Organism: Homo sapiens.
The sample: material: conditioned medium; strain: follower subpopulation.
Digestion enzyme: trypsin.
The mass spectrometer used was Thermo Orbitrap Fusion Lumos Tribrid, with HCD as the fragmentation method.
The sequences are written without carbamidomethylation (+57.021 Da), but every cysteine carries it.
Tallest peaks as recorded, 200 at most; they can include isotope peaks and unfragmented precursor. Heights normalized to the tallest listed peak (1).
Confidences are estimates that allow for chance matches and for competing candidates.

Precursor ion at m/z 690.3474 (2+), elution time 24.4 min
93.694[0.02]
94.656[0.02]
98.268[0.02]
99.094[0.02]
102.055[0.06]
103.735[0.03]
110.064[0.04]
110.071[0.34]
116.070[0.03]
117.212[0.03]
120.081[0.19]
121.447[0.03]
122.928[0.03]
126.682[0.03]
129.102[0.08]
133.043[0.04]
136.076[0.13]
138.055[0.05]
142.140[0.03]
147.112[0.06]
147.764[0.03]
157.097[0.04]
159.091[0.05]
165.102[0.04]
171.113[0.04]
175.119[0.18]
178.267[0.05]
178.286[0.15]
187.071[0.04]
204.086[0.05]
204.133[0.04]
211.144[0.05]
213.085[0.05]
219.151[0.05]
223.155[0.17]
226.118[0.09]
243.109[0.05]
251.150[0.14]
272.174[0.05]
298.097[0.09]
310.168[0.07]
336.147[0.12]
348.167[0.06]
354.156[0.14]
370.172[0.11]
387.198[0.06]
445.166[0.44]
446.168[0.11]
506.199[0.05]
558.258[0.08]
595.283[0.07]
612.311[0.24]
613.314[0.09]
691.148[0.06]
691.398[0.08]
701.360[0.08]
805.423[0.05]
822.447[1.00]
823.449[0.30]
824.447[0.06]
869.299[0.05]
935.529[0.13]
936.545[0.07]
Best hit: FCHLPIPQPDR
Posterior probability: 0.99
Modified residues: only the fixed ones | Intensity explained: 65% | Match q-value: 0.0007 | Protein match: Latent-transforming growth factor beta-binding protein 2 (LTBP2, Q14767) | Taxon: Homo sapiens | Precursor neutral mass: 1378.680 Da
Interpreted peaks:
110.071 H immonium
120.081 F immonium
133.043 C(cam) immonium
175.119 y1
211.144 int LP
213.085 int PD
223.155 int HL-CO
226.118 int PQ
251.150 int HL
298.097 int CH
370.172 y3-NH3
387.198 y3
445.166 b3
446.168 b3 M+1
558.258 b4
595.283 y5-NH3
612.311 y5
613.314 y5 M+1
805.423 y7-NH3
822.447 y7
823.449 y7 M+1
824.447 y7 M+2
935.529 y8